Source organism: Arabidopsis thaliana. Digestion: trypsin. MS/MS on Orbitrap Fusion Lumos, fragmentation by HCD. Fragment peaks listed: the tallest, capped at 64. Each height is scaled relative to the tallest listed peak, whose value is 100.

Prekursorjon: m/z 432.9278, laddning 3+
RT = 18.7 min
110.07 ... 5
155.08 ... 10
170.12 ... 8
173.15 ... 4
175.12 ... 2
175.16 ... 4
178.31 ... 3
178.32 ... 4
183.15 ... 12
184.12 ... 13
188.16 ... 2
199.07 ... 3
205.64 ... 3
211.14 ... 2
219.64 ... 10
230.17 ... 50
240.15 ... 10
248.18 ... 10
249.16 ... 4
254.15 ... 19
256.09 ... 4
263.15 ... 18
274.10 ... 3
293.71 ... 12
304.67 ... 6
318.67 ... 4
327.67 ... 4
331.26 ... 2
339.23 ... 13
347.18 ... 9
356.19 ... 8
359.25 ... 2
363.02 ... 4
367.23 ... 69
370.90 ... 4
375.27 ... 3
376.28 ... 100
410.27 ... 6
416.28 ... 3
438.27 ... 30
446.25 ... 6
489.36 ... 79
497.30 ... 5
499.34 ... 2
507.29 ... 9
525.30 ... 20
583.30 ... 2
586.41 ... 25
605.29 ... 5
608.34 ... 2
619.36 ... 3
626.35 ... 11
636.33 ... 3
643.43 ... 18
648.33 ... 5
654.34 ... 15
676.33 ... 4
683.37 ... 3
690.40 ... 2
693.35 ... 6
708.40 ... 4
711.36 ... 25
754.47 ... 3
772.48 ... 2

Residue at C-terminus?
Lysine, symbol K.

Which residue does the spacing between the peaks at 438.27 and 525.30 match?
The interval measures 87.03 and matches serine (S), residue mass 87.03.

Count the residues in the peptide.
Number of residues: 8.

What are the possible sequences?
[+229.1629]-HASEGPLK[+229.1629]
Chance of being right: 99%

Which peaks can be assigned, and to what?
{"y1": 376.28, "y2": 489.36, "b1": 367.23, "tag ion": 230.17, "b2": 438.27, "b5": 711.36, "y3": 586.41, "b3": 525.30, "b3-H2O++": 254.15, "b3++": 263.15, "y4": 643.43, "b4": 654.34, "b1++": 184.12, "a1": 339.23, "y3++": 293.71, "int. PL-CO": 183.15, "a4": 626.35, "int. GP": 155.08, "b2++": 219.64, "b5-H2O++": 347.18, "b3-H2O": 507.29, "b5++": 356.19, "b5-H2O": 693.35, "a2": 410.27, "H immonium": 110.07, "a3": 497.30, "b4-H2O++": 318.67, "int. SEG-H2O": 256.09, "b4++": 327.67, "b4-H2O": 636.33, "int. SEG": 274.10, "y5-H2O": 754.47, "a5": 683.37, "int. PL": 211.14, "y1-NH3": 359.25, "y5": 772.48}

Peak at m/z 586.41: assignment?
m/z 586.41 is due to y3, that is, the last 3 residues (PLK), charge 1+.

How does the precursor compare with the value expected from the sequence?
The theoretical value, m/z 432.9274, yields a relative error of +1.0 ppm.